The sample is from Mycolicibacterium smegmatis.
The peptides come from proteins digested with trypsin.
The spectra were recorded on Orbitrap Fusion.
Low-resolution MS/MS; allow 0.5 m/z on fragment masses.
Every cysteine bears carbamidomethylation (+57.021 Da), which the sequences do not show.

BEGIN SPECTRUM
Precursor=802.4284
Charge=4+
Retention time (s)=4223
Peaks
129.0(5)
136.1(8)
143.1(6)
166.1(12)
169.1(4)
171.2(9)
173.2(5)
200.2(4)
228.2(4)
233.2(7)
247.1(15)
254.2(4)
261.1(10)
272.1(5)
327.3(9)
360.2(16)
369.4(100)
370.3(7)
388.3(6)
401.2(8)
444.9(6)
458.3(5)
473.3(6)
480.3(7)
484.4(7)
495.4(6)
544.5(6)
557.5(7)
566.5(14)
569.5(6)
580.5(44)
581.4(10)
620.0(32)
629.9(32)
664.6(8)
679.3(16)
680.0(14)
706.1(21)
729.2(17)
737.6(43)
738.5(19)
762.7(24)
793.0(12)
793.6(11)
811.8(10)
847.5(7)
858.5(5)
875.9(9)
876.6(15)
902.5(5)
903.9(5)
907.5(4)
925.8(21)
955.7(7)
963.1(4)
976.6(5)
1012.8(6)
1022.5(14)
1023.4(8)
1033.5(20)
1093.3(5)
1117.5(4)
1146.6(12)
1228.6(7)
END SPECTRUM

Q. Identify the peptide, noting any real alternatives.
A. AVTAHLDAGADHVVVQVLGDTPTSDPRPVLR
Probability: 99%

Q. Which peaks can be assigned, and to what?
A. 369.4 [y3-H2O or y6++], 580.5 [b12++], 737.6 [y6], 629.9 [b13++], 620.0 [y11++], 762.7 [y14++], 925.8 [y17++], 706.1 [y13++], 738.5 [y6 13C], 729.2 [b15++ or y20+++], 679.3 [b14++], 1022.5 [b11], 793.0 [b16++], 811.8 [y15++], 875.9 [y16++], 171.2 [b2], 1023.4 [b11 13C], 484.4 [y4], 955.7 [y27+++], 480.3 [b5], 569.5 [y10++], 143.1 [a2], 272.1 [b3], 1093.3 [y20++], 254.2 [b3-H2O], 907.5 [b10]

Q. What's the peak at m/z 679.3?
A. The ion at m/z 679.3 is b14++, corresponding to the first 14 residues (AVTAHLDAGADHVV), charge 2+.